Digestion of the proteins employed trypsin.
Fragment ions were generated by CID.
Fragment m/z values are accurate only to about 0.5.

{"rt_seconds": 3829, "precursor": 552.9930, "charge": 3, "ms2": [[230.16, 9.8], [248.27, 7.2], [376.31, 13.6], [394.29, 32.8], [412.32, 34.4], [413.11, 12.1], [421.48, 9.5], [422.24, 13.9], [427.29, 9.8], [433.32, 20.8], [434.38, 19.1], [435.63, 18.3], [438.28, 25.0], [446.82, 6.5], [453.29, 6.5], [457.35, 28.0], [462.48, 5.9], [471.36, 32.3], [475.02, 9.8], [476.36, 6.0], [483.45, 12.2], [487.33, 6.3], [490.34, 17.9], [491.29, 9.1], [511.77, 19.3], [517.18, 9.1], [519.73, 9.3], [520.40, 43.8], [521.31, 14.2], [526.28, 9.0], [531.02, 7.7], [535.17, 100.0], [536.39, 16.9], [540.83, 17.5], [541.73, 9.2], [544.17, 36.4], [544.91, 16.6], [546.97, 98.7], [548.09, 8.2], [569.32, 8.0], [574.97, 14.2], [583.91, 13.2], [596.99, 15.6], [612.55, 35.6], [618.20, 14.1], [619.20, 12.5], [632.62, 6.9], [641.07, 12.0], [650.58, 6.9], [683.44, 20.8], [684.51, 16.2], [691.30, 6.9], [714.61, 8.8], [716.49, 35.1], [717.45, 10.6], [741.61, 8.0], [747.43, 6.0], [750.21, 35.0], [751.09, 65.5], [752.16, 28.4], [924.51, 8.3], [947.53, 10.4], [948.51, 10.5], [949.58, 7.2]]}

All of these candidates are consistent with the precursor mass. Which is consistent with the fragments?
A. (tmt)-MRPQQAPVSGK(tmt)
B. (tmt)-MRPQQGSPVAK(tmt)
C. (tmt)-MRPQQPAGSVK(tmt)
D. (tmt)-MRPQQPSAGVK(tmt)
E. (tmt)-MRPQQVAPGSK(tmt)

Which one? A, (tmt)-MRPQQAPVSGK(tmt). Match counts for b and y ions: 13 for A, 6 for B, 9 for C, 6 for D and 7 for E.

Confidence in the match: firm, 99%
What each peak is: 546.97: precursor-H2O^3, 520.40: y3, 716.49: y5, 394.29: y6^2, 471.36: b6^2, 433.32: y2, 521.31: y3 M+1, 376.31: y1, 717.45: y5 M+1, 519.73: b7^2, 517.18: b2, 569.32: b8^2, 632.62: b10-H2O^2, 462.48: b6-H2O^2